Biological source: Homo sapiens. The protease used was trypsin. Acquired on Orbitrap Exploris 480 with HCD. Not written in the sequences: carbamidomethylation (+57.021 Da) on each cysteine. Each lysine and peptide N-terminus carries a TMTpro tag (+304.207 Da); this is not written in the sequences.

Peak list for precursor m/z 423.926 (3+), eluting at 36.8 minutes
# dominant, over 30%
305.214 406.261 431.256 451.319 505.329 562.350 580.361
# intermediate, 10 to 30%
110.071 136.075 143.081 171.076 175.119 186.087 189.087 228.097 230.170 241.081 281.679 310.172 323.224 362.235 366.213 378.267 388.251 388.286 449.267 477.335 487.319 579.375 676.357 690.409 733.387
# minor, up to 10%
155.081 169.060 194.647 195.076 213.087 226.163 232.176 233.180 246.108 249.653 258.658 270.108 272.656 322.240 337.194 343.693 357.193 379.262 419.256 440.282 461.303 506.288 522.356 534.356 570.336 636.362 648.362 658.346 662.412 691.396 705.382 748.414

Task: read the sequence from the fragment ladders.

Precursor at m/z 423.926 and 3+, hence neutral mass 1268.756 Da.

For the y series, read from the C-terminus and start from water plus a proton (19.018):
y1 451.319: +432.301 = K(+304.21)
y2 522.356: +71.037 = A
y3 579.375: +57.019 = G
MH+ - last y ion: 690.39 = unidentified residues

Starting from a proton (1.007), the b series reads from the N-terminus:
b2 505.329: +504.322 = perhaps L/I + S, or T + V, after taking off the terminal +304.21 (order unknown)
b3 562.350: +57.021 = G
b4 691.396: +129.046 = E
b5 748.414: +57.018 = G
Last b -> MH+ - H2O (whole peptide): 503.34 = perhaps A + K(+304.21) (order unknown)

What the steps support is {504.322}GEGAK; they leave the rest open.

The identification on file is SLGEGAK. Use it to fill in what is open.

- (+304.21)-SL: calculated 504.323, observed 504.322
The whole peptide comes to 1268.759 Da, against 1268.756 measured.

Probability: 90%
Identified fragments: {"y1+": 451.32, "b3+": 562.35, "b2+": 505.33, "intact tag": 305.21, "y6-NH3++": 431.26, "y3-NH3++": 281.68, "a2+": 477.34, "y3+": 579.38, "y4-H2O+": 690.41, "b2-H2O+": 487.32, "y1++": 226.16, "b4+": 691.40, "b5+": 748.41, "a3+": 534.36, "y2+": 522.36}